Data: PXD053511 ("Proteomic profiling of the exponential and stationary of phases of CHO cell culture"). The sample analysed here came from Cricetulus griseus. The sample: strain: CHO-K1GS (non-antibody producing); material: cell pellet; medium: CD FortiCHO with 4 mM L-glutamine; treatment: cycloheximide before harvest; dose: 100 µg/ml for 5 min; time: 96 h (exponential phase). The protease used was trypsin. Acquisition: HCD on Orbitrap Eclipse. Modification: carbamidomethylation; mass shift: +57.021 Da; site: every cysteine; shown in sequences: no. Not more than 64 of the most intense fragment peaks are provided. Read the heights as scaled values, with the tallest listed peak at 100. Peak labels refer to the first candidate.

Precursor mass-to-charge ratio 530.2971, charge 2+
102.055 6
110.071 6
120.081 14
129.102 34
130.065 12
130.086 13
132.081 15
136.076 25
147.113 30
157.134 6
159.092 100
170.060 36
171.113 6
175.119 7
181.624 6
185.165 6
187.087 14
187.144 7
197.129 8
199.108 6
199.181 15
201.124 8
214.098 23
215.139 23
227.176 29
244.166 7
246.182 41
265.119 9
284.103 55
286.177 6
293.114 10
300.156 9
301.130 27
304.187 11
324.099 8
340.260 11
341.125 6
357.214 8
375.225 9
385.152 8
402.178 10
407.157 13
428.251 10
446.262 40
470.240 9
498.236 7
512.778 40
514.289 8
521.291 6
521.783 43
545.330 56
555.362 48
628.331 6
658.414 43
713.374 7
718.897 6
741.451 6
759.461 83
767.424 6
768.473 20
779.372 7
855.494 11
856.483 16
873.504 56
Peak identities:
147.11  y1 +K
246.18  y2 +V
375.23  y3 +E
446.26  y4 +A
545.33  y5 +V
658.41  y6 +L
759.46  y7 +T
873.50  y8 +N
301.13  b2 +WN
402.18  b3 +T
129.10  y1-H2O
130.09  y1-NH3
357.21  y3-H2O
428.25  y4-H2O
741.45  y7-H2O
855.49  y8-H2O
856.48  y8-NH3
284.10  b2-NH3
385.15  b3-NH3
498.24  b4-NH3
521.29  precursor-H2O++
521.78  precursor-NH3++
171.11  int VA
187.14  int TL-CO
197.13  int TL-H2O
215.14  int TL
300.16  int VAE
102.06  immonium E
159.09  immonium W
Potential peptides:
1. WNTLVAEVK [near certain, 99%]
Elemental formula: C49H78N12O14
Precursor error: +3.4 ppm
Measured neutral mass: 1058.580 Da